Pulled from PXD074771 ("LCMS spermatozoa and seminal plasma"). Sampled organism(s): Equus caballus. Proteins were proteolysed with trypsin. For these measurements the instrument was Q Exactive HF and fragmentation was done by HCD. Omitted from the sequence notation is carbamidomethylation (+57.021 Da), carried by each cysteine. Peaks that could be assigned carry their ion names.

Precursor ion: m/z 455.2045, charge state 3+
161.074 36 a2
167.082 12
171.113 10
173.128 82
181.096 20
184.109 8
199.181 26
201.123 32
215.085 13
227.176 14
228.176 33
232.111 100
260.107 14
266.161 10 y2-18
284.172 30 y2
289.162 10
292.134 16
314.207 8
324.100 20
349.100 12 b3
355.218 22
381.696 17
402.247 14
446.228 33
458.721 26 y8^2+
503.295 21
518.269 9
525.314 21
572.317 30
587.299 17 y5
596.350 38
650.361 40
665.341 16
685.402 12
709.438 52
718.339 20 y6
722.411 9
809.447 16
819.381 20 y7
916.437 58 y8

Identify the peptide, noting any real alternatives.
GMCVPTMMTAHK - 99%

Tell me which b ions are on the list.
b3.

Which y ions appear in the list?
y2, y5, y6, y7 and y8.